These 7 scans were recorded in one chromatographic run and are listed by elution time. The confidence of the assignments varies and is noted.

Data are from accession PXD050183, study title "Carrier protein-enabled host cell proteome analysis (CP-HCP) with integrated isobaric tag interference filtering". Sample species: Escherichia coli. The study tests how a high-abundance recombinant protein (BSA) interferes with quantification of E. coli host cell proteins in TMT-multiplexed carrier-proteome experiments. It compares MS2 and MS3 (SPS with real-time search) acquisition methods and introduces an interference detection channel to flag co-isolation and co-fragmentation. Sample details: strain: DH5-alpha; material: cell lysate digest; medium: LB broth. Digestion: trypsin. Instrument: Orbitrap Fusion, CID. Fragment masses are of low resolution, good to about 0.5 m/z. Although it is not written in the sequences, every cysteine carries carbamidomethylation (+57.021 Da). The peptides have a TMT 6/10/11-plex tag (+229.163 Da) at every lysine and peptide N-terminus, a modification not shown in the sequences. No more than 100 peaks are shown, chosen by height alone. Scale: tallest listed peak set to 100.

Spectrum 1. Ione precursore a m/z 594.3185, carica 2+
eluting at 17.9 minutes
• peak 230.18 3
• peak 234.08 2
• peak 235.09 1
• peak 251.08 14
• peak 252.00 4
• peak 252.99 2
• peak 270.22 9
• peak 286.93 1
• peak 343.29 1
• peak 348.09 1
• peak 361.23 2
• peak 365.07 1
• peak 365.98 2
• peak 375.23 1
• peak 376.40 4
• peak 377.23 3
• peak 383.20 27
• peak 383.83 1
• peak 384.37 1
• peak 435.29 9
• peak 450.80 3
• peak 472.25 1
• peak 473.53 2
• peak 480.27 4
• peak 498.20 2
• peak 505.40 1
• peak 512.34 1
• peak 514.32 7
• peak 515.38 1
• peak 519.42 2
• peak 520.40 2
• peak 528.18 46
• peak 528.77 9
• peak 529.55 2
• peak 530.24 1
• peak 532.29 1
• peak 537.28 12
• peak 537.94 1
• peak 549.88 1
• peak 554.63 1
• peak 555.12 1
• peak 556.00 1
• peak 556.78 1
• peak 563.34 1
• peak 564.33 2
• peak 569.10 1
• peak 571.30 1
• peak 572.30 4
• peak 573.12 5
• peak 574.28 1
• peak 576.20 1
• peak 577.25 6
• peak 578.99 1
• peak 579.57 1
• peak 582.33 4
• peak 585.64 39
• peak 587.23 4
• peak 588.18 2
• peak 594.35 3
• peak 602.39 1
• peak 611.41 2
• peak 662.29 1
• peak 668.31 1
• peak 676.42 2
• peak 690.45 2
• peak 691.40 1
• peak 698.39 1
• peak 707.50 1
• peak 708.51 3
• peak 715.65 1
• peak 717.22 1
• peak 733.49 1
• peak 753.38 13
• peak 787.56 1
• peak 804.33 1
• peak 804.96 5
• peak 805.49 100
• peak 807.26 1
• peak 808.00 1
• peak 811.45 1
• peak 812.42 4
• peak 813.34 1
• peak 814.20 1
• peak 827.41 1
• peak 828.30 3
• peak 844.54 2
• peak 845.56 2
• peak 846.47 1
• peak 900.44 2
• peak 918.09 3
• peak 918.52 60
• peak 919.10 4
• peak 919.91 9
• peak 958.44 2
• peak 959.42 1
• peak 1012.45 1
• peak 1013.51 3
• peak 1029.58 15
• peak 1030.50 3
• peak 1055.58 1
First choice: SYPLDIHN - near certain
Modifications: only the fixed ones; Share of listed intensity explained: 55%; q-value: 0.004; Observed mass: 1186.622 Da; Specificity: one end was not made by the enzyme; Order not shown by the fragments: S1-Y2, L4-D5
Labelled peaks:
m/z 270.22: y2
m/z 383.20: y3
m/z 528.18: b7++
m/z 577.25: b3
m/z 585.64: parent-H2O++
m/z 708.51: y6
m/z 805.49: b5
m/z 918.52: b6

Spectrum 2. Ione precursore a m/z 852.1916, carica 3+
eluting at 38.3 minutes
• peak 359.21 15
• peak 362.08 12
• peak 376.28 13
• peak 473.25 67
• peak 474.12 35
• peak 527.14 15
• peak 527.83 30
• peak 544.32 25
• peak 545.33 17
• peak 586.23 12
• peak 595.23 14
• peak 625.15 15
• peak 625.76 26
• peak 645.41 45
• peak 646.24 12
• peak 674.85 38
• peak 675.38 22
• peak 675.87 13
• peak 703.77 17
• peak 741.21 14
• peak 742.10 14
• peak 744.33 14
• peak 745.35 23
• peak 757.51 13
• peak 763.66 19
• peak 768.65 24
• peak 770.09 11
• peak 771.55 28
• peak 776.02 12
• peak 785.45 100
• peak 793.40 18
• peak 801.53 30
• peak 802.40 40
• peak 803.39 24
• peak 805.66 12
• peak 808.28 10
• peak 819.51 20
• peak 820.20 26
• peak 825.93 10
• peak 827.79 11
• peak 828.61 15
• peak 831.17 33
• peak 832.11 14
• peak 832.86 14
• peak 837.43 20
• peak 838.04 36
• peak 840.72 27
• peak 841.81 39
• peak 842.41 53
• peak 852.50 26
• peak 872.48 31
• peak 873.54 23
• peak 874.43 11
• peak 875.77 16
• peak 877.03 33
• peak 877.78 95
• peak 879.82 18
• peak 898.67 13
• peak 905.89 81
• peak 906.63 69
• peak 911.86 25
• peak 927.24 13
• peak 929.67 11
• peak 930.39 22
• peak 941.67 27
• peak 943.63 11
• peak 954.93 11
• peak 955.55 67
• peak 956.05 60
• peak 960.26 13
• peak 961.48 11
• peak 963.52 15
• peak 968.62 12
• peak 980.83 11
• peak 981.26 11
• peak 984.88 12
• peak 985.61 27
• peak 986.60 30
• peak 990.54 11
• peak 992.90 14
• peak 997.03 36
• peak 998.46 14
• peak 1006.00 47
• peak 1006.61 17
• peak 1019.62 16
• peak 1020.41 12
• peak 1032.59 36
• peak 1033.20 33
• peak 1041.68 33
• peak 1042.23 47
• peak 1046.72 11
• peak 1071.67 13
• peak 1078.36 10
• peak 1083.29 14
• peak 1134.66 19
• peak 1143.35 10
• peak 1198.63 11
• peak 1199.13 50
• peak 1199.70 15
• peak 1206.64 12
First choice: EHVTKPVVGYIAGVTAPK picked at isotope +1 - near certain
Modifications: only the fixed ones; Share of listed intensity explained: 30%; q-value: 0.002; Observed mass: 2553.553 Da (M+1 peak); Order not shown by the fragments: E1-V3, K5-V8, G9-Y10
Labelled peaks:
m/z 359.21: b1 or y1-NH3
m/z 376.28: y1
m/z 473.25: y2
m/z 544.32: y3
m/z 595.23: b3
m/z 645.41: y4
m/z 646.24: y4 isotope
m/z 674.85: b8++
m/z 744.33: y5
m/z 785.45: b10++
m/z 801.53: y6
m/z 841.81: b11++
m/z 872.48: y7
m/z 873.54: y7 isotope
m/z 877.03: b12++
m/z 905.89: b13++
m/z 929.67: y14++
m/z 955.55: b14++
m/z 985.61: y8
m/z 1006.00: b15++

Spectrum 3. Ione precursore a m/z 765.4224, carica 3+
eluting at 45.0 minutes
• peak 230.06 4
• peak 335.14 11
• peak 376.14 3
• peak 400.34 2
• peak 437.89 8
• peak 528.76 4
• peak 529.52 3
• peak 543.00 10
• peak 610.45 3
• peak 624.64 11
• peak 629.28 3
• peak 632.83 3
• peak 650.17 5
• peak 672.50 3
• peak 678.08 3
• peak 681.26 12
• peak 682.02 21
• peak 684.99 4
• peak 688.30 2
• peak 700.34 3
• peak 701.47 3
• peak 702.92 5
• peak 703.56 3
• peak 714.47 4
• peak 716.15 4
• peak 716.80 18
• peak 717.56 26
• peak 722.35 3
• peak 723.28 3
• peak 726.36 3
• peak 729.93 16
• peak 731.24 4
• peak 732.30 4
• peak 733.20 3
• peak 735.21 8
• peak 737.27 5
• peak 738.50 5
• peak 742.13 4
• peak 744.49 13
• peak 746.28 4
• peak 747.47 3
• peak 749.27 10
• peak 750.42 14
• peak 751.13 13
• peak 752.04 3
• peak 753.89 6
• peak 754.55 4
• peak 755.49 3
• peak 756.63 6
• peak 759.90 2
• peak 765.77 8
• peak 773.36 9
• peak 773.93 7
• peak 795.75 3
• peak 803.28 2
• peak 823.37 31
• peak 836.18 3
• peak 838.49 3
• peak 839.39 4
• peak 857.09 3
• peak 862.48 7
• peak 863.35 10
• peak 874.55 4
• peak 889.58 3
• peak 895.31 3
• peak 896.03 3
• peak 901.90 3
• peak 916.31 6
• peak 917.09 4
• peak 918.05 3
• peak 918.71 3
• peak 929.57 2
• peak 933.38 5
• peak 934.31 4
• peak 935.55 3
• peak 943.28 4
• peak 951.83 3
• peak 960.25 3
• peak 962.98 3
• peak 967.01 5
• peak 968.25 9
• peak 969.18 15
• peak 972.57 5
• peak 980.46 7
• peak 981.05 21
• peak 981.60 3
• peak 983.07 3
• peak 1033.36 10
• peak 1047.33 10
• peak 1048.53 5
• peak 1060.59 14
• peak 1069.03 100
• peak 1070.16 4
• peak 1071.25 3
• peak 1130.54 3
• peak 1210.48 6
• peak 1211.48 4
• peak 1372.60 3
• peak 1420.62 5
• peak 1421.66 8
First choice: ETGKPIYNAIVWQ(deam)CR - near certain
Modifications: deamidation on Q13; Share of listed intensity explained: 26%; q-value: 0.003; Observed mass: 2293.245 Da; Order not shown by the fragments: T2-G3, P5-I6, W12-Q13
Labelled peaks:
m/z 335.14: y2
m/z 543.00: b6++
m/z 624.64: b7++
m/z 650.17: y4
m/z 681.26: b8++
m/z 716.80: b9++
m/z 749.27: y5
m/z 773.36: b10++
m/z 823.37: b11++
m/z 862.48: y6
m/z 874.55: b4
m/z 889.58: y12++
m/z 933.38: y7
m/z 968.25: y14++
m/z 1047.33: y8
m/z 1048.53: y8 isotope
m/z 1060.59: b14++
m/z 1210.48: y9
m/z 1211.48: y9 isotope
m/z 1420.62: y11

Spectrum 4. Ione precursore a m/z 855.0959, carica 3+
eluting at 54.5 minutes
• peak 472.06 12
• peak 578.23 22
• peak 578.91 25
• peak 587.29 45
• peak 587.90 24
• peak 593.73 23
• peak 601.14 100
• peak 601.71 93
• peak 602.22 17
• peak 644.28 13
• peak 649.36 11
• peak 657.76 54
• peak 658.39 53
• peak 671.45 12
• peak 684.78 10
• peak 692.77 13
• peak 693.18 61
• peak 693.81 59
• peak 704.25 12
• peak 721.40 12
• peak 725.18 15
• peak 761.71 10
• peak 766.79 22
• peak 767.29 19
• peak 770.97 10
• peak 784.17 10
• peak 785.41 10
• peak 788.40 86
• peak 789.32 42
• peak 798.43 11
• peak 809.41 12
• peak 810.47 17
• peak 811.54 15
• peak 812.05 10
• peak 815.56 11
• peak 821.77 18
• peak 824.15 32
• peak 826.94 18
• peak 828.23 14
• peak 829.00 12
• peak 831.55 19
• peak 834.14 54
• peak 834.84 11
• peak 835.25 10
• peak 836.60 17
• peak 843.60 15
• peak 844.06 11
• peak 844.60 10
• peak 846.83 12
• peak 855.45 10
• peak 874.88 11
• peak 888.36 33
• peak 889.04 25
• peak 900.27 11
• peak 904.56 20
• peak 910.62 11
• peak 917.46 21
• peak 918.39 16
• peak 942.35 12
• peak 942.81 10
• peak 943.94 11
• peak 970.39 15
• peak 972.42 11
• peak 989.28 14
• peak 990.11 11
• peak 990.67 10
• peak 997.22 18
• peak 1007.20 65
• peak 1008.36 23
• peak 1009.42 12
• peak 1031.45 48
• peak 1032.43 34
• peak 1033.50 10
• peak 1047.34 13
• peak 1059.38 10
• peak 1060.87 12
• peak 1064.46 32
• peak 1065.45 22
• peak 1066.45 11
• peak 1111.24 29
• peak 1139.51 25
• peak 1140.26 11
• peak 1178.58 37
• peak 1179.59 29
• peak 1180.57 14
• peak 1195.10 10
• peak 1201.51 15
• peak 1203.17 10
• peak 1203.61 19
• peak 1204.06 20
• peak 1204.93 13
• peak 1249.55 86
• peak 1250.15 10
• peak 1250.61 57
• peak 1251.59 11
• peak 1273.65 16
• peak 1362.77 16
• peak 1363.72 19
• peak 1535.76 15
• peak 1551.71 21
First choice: FMGGVGNDGHIAFNEPASSLASR - near certain
Modifications: only the fixed ones; Share of listed intensity explained: 36%; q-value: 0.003; Observed mass: 2562.266 Da; Specificity: one end was not made by the enzyme; Order not shown by the fragments: F1-V5, G6-N7, D8-G9, P16-A17, L20-S22
Labelled peaks:
m/z 601.14: b10++
m/z 657.76: b11++
m/z 693.18: b12++
m/z 721.40: b5
m/z 766.79: b13++
m/z 788.40: y8
m/z 789.32: y8 isotope
m/z 824.15: b14++
m/z 836.60: y16++
m/z 888.36: b15++
m/z 917.46: y9
m/z 972.42: b17++
m/z 1031.45: y10
m/z 1032.43: y10 isotope
m/z 1059.38: b19++
m/z 1064.46: b9
m/z 1065.45: b9 isotope
m/z 1178.58: y11
m/z 1179.59: y11 isotope
m/z 1195.10: b22++
m/z 1201.51: b10
m/z 1249.55: y12

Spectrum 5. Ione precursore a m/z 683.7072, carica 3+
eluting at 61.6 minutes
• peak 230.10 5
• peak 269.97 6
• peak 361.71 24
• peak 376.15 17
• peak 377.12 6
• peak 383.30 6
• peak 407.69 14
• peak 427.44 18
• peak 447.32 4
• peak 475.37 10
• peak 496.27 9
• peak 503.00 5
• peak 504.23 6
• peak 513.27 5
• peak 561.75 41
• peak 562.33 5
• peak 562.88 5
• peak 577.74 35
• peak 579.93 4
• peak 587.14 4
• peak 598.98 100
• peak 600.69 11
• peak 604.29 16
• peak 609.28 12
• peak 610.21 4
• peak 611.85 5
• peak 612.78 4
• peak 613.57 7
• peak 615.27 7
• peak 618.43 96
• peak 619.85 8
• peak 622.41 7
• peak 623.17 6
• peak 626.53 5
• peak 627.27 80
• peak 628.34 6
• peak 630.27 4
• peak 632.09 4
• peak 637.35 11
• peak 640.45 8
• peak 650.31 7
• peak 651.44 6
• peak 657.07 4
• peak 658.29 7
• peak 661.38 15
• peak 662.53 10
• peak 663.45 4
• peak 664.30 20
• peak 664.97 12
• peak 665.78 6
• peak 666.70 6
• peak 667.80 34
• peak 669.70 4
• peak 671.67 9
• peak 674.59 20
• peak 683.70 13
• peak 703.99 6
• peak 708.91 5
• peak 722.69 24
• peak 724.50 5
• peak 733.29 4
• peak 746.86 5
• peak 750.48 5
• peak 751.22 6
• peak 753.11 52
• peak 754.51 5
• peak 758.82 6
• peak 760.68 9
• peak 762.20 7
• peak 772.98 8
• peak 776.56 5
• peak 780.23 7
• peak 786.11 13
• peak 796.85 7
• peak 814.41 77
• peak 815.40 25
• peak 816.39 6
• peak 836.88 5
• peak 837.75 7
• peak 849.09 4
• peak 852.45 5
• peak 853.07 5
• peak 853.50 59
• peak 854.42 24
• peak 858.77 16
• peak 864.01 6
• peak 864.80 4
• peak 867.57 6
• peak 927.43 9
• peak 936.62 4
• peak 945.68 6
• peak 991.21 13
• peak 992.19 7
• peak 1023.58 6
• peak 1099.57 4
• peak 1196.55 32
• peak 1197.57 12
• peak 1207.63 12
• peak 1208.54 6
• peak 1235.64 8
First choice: EHILMPGDIPVIQSDR - near certain
Modifications: only the fixed ones; Share of listed intensity explained: 46%; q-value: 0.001; Observed mass: 2048.100 Da; Specificity: one end was not made by the enzyme; Order not shown by the fragments: E1-H2, G7-D8, P10-I12, Q13-R16
Labelled peaks:
m/z 361.71: b4++
m/z 407.69: y7++
m/z 427.44: b5++
m/z 496.27: b2
m/z 561.75: b8++
m/z 598.98: y11++
m/z 609.28: b3
m/z 610.21: b3 isotope
m/z 618.43: y5 or b9++
m/z 664.30: y12++
m/z 722.69: b4
m/z 772.98: b12++
m/z 814.41: y7
m/z 815.40: y7 isotope
m/z 853.50: b5
m/z 854.42: b5 isotope
m/z 927.43: y8
m/z 1099.57: y10
m/z 1196.55: y11
m/z 1197.57: y11 isotope
m/z 1235.64: b9

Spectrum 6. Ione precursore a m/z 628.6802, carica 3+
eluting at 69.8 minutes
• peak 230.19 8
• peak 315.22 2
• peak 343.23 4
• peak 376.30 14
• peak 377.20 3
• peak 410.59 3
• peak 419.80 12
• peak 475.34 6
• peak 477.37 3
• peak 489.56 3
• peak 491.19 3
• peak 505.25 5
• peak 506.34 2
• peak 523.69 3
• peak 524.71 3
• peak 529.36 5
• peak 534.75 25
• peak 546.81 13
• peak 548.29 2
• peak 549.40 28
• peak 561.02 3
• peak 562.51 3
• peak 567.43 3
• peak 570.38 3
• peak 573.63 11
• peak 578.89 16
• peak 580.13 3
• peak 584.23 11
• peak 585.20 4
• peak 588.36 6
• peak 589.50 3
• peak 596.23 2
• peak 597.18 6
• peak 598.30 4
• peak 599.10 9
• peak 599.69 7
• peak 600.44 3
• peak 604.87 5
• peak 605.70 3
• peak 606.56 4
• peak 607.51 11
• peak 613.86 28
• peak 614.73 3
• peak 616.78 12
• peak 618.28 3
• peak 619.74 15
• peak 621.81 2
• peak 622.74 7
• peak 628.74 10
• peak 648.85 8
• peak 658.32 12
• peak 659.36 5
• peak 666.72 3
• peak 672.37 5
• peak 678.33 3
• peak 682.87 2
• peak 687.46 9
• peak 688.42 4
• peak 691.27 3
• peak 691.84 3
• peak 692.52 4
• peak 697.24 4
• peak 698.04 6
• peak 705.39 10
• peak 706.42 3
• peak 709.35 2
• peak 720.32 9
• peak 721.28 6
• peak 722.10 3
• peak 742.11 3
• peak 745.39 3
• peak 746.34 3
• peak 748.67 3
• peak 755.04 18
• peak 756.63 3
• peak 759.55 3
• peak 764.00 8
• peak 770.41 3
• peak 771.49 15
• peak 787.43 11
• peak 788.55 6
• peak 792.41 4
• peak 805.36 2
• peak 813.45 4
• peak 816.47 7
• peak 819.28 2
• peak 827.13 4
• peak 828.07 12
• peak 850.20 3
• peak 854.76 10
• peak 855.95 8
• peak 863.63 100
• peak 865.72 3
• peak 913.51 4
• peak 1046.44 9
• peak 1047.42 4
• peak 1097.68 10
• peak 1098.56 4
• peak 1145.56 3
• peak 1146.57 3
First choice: IWEEGSDEVLVK + a sodium ion in place of a proton (+21.982 Da) (site open) - very likely
Observed mass: 1883.019 Da
Labelled peaks:
m/z 315.22: a1
m/z 343.23: b1
m/z 376.30: y1
m/z 377.20: y1 isotope
m/z 475.34: y2
m/z 477.37: y6++
m/z 529.36: b2
m/z 534.75: b7++
m/z 549.40: y8++
m/z 570.38: y3-H2O
m/z 588.36: y3
m/z 589.50: y3 isotope
m/z 599.10: b8++
m/z 613.86: y9++
m/z 658.32: b3
m/z 659.36: b3 isotope
m/z 678.33: y10++
m/z 687.46: y4
m/z 688.42: y4 isotope
m/z 705.39: b10++
m/z 755.04: b11++
m/z 771.49: y11++
m/z 787.43: b4
m/z 788.55: b4 isotope
m/z 913.51: b6-H2O
m/z 1097.68: y8
m/z 1098.56: y8 isotope

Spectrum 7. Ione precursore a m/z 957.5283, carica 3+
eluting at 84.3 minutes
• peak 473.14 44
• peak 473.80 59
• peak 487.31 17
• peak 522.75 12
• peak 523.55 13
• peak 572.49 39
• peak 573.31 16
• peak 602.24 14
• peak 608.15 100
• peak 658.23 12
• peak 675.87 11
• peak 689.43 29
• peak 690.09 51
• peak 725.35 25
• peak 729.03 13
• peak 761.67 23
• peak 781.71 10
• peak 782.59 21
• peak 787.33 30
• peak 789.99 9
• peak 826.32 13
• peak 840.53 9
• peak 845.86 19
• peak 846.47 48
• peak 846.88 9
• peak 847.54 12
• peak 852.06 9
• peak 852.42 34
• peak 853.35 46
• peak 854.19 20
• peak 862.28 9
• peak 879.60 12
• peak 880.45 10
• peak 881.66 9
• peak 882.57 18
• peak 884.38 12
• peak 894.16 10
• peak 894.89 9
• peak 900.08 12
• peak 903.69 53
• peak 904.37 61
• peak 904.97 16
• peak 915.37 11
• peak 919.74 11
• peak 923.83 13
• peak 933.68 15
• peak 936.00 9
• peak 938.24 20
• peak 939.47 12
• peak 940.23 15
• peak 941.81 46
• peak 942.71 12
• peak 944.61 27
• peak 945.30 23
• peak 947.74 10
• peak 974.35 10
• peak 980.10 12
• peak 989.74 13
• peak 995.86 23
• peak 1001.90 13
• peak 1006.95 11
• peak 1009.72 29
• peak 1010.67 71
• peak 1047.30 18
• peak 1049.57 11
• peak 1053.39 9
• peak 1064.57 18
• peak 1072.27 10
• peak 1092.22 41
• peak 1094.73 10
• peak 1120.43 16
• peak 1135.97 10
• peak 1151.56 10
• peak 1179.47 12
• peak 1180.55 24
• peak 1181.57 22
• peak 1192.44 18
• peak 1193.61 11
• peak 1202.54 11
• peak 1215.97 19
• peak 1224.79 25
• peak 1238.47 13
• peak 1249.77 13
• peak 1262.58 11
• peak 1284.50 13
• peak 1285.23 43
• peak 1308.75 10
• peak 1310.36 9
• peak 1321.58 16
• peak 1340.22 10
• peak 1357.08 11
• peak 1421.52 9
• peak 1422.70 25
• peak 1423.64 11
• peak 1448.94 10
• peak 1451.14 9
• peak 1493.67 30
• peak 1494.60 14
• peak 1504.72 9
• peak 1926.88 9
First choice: SKGVDVVAYANQ(deam)DLVYSDLAAGR - long shot; or SKGVDVVAYANQDLVYSDLAAGR picked at isotope +1 - long shot; or SKGVDVVAYAN(deam)QDLVYSDLAAGR - long shot
A deamidated peptide is hard to tell from a heavier isotope of the unmodified one.
Observed mass: 2869.563 Da
Labelled peaks, assuming the first:
m/z 473.14: b5++
m/z 487.31: y5
m/z 572.49: b7++
m/z 602.24: y6
m/z 608.15: b8++
m/z 689.43: y7
m/z 846.47: b12++
m/z 852.42: y8
m/z 904.37: b13++
m/z 1064.57: y10
m/z 1179.47: y11
m/z 1308.75: y12
m/z 1422.70: y13
m/z 1423.64: y13 isotope
m/z 1448.94: b10
m/z 1493.67: y14
m/z 1494.60: y14 isotope